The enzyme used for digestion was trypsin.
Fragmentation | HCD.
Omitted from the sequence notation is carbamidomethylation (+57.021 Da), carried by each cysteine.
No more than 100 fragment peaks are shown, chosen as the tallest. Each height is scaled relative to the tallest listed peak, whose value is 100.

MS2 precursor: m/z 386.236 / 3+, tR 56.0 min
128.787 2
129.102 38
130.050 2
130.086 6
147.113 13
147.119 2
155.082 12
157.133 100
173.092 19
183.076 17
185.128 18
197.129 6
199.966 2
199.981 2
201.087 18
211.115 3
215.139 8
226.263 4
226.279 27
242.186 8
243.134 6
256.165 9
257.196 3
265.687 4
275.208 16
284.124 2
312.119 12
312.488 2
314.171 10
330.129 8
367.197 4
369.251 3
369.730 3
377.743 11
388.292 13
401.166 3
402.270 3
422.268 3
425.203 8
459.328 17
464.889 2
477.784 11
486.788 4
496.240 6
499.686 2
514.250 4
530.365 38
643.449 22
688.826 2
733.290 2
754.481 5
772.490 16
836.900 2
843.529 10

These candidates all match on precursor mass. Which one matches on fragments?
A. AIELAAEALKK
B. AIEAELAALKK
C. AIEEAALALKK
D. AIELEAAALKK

Option B.

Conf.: 99%
Peak labels: 129.102 is y(1)-H2O; 130.086 is y(1)-NH3; 147.113 is y(1); 157.133 is a(2); 173.092 is int EA-CO; 183.076 is int EA-H2O; 185.128 is b(2); 201.087 is int EA; 215.139 is int IE-CO; 242.186 is int LK; 243.134 is int IE; 256.165 is int LAA; 257.196 is y(2)-H2O; 265.687 is y(5)++; 275.208 is y(2); 312.119 is int EAE-H2O; 314.171 is b(3); 330.129 is int EAE; 367.197 is b(4)-H2O; 369.251 is int LAAL; 377.743 is y(7)-H2O++; 388.292 is y(3); 422.268 is y(8)++; 459.328 is y(4); 477.784 is y(9)-H2O++; 486.788 is y(9)++; 496.240 is b(5)-H2O; 514.250 is b(5); 530.365 is y(5); 643.449 is y(6); 754.481 is y(7)-H2O; 772.490 is y(7); 843.529 is y(8)